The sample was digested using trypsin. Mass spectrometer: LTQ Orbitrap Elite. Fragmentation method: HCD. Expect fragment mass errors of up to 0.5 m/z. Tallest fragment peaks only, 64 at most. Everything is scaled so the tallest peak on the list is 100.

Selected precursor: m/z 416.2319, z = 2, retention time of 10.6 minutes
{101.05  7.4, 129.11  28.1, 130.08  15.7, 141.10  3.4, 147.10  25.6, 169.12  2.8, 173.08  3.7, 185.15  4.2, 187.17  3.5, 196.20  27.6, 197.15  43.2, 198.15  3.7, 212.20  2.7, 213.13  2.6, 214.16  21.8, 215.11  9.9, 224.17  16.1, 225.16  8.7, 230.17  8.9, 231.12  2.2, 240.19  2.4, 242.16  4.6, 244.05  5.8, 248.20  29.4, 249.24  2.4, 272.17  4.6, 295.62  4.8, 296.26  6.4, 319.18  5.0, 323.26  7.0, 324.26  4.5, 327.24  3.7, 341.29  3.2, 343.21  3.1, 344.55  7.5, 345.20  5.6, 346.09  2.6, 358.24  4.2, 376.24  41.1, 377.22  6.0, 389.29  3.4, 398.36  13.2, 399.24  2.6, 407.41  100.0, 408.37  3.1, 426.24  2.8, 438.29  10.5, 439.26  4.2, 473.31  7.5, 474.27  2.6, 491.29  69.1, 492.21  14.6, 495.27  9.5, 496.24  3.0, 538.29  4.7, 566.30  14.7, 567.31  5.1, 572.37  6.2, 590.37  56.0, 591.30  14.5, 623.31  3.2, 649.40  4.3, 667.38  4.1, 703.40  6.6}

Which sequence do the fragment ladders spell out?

Precursor at m/z 416.2319 and 2+, hence neutral mass 830.449 Da.

y-ion series, C-terminus onward, starting at 19.018 (water plus a proton):
y1 147.10: +128.08 = K/Q
y2 248.20: +101.10 = T
y3 319.18: +70.98 = A
y4 376.24: +57.06 = G
y5 491.29: +115.05 = D
y6 590.37: +99.08 = V
y7 703.40: +113.03 = L/I
Delta (MH+ - last y): 128.06 = K/Q

The b ions, taken from the N-terminus, build up from a proton (1.007):
b2 242.16: +241.15 = perhaps K/Q + L/I (order unknown)
b3 341.29: +99.13 = V

The peptide assignment is QLVDGATK, for which the calculated mass is 830.450 Da. The masses do not tell L from I or K from Q, so that choice is not read from the ladders.

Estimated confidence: secure
Explained peaks: [(147.10, "y1+"), (248.20, "y2+"), (319.18, "y3+"), (376.24, "y4+"), (491.29, "y5+"), (590.37, "y6+"), (703.40, "y7+"), (242.16, "b2+"), (341.29, "b3+"), (129.11, "y1-H2O+"), (230.17, "y2-H2O+"), (358.24, "y4-H2O+"), (473.31, "y5-H2O+"), (572.37, "y6-H2O+"), (224.17, "b2-H2O+"), (323.26, "b3-H2O+"), (438.29, "b4-H2O+"), (495.27, "b5-H2O+"), (566.30, "b6-H2O+"), (667.38, "b7-H2O+"), (101.05, "a1+"), (214.16, "a2+"), (407.41, "parent-H2O++"), (377.22, "y4+ 13C"), (492.21, "y5+ 13C"), (591.30, "y6+ 13C")]